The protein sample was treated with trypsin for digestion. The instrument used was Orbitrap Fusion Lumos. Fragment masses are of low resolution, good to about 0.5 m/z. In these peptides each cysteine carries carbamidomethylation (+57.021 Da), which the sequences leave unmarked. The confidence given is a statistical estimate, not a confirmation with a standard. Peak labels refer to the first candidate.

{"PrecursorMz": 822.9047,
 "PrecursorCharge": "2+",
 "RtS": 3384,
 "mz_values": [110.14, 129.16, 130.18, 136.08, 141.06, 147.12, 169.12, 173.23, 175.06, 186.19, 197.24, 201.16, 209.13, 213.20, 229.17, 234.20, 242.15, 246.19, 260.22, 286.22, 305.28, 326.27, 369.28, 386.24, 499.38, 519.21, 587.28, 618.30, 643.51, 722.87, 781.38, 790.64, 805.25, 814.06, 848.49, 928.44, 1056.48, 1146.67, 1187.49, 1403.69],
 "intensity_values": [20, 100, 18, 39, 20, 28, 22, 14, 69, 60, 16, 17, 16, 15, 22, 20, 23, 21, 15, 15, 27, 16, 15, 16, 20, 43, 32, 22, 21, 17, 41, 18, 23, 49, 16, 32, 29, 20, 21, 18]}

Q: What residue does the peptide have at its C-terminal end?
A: Residue: arginine (R).

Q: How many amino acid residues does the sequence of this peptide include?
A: 13 residues long.

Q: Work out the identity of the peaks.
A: 175.06 = y1 | 519.21 = y4 | 618.30 = y5 | 781.38 = y6 | 928.44 = y7 | 1056.48 = y8 | 1187.49 = y9 | 1403.69 = y11 | 242.15 = b2 | 814.06 = parent-H2O++ | 136.08 = Imm-Y

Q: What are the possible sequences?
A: KLSEMQFYVTQDR, probability 99%